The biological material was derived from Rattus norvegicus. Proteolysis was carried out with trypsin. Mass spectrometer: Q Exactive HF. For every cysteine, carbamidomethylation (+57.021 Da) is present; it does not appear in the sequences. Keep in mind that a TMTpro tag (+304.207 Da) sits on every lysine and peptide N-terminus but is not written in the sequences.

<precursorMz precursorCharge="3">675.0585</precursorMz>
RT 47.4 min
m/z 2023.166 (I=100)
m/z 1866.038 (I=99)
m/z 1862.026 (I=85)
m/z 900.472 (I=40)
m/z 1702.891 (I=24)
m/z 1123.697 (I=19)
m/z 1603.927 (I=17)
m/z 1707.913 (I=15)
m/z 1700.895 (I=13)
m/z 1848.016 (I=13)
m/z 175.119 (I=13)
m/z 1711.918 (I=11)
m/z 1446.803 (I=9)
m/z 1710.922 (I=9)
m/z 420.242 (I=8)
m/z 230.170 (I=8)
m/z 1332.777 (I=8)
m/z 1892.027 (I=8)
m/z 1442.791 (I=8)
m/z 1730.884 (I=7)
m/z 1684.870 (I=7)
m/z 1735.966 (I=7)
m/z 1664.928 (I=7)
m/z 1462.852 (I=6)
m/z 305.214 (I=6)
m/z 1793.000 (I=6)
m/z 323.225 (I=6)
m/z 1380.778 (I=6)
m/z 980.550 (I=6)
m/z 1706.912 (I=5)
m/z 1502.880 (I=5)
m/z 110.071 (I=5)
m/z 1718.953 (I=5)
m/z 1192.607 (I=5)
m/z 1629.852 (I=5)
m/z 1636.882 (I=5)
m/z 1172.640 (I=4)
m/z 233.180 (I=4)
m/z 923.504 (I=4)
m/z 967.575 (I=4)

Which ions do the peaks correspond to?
{"175.119": "y1", "305.214": "whole tag", "420.242": "b1", "900.472": "y9", "1123.697": "b5", "1332.777": "y10", "1462.852": "b9", "1502.880": "y12", "1603.927": "y13", "1664.928": "b11", "1718.953": "b12-NH3", "1735.966": "b12", "2023.166": "p"}

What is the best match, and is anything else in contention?
DTGIKPANGMAAIR - near certain, 99%

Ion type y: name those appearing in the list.
y1, y9, y10, y12 and y13.

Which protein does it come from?
Solute carrier family 15 member 2 (Slc15a2, Q63424), residues 505 to 518.

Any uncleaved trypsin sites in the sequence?
None.